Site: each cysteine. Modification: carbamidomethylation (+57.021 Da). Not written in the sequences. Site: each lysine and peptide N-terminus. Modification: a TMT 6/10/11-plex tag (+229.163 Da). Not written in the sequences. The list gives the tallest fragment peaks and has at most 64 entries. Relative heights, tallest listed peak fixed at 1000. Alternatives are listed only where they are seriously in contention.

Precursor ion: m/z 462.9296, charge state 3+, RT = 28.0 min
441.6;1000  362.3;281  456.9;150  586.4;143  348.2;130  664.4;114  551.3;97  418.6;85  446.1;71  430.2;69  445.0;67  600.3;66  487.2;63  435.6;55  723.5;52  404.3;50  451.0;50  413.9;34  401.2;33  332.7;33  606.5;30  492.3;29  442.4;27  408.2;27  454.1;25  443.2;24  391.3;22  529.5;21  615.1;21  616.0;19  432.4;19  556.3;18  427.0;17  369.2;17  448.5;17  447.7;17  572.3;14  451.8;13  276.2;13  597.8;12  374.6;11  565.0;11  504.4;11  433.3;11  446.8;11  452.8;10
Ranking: {"VLSGHLM(ox)QTR": 0.99}
Mods: oxidation on M7
Elemental formula: C56[13C]4H104N17[15N]O17S
Calculated monoisotopic mass: 1385.7652 Da
Explained intensity: 35%
Cleavages seen: 5 of 9
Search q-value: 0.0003
Protein match: Zinc finger CCCH domain-containing protein 14 (ZC3H14, Q6PJT7)
Position in protein: 496-505
Organism: Homo sapiens
Neutral mass: 1385.767 Da
What each peak is: y3+ (404.3), y4+ (551.3), y5+ (664.4), y5++ (332.7), y6++ (401.2), b3+ (529.5), b4+ (586.4), b5+ (723.5), b5++ (362.3), b6++ (418.6), b7++ (492.3), precursor-H2O+++ (456.9)

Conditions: The sample is from Homo sapiens. Recorded for this sample: run type: fraction series; strain: Jurkat; material: cells; health: T-cell acute lymphoblastic leukemia cell line; time: 4 hours; tmt channels: vehicle (DMSO) x3, ALV1 1 µM, ALV2 1 µM; fraction: 7. The proteins were cleaved with trypsin. MS2 spectra: CID, acquired on Orbitrap Fusion Lumos. Fragment m/z values are accurate only to about 0.5.